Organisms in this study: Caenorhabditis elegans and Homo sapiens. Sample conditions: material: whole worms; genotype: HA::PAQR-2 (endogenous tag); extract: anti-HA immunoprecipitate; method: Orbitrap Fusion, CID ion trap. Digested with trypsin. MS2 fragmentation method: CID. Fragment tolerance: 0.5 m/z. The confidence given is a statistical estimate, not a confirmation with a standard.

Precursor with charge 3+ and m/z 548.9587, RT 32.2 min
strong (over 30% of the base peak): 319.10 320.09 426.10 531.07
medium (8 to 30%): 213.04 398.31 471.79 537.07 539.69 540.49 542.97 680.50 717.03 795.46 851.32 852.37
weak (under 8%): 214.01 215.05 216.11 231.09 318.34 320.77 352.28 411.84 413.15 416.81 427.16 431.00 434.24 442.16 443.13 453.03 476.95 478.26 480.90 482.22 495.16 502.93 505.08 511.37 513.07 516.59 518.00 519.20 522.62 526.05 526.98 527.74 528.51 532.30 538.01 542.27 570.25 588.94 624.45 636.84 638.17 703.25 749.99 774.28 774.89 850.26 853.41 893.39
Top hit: PDGKAPHFPQQPVAR
Confidence in the match: secure, 99%
Lower-ranked matches: none
Monoisotopic mass: 1643.8532 Da
Intensity explained: 27%
Backbone bonds with an ion: 8 of 14
Protein: Disorganized muscle protein 1 (dim-1, Q18066)
Order not fixed by the main ion series: P1-D2, G3-K4, P9-Q10, P12-R15
Identified fragments: 442.16: y4, 570.25: y5, 795.46: y7, 471.79: y8++, 540.49: y9++, 588.94: y10++, 624.45: y11++, 717.03: y13++, 213.04: b2, 703.25: b7, 850.26: b8, 426.10: b8++, 398.31: y7++ or b4, 542.97: precursor-H2O+++